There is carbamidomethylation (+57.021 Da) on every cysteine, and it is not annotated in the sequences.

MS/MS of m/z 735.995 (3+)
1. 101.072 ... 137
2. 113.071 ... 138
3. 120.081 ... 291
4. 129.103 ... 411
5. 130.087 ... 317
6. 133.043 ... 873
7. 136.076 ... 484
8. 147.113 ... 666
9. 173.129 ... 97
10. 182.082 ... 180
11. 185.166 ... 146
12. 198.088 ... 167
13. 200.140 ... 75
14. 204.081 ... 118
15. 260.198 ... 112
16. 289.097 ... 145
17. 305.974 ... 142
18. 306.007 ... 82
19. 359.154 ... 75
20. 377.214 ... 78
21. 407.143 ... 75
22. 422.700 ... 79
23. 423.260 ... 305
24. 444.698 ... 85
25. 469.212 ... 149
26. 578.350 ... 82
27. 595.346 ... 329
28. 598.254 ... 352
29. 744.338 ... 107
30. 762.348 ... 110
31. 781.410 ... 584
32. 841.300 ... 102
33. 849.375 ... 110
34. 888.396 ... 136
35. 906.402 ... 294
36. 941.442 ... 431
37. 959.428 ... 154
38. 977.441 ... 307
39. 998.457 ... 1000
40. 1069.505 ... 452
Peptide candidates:
- QPLM[+15.9949]EFSGACAGCGETAYIK: 0.99
Formula: C93H144N24O32S3; Monoisotopic mass: 2204.9541 Da; Protein match: Pyruvate:ferredoxin oxidoreductase (pfo, Q183B6); Location: 806-825; Order not shown by the fragments: Q1-F6, G14-E15, T16-A17
Peaks accounted for: 101.072 a1 | 120.081 F immonium | 129.103 y1-18 | 130.087 y1-17 | 133.043 C(cam) immonium | 136.076 Y immonium | 147.113 y1 | 260.198 y2 | 289.097 internal GAC | 359.154 internal GETA | 423.260 y3 | 469.212 b4-17 | 595.346 y5 | 598.254 b5-17 | 744.338 b6-18 | 762.348 b6 | 781.410 y7 | 849.375 b7 | 888.396 b8-18 | 906.402 b8 | 941.442 y8 | 959.428 b9-18 | 977.441 b9 | 998.457 y9 | 1069.505 y10

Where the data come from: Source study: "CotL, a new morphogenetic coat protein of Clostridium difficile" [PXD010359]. Sample: Clostridioides difficile 630. Sample details: strain: 630; material: spores; extract: total spore proteins, urea 8 M. The protease here was trypsin. The peptide ions were fragmented by HCD; the mass spectrometer was Q Exactive HF.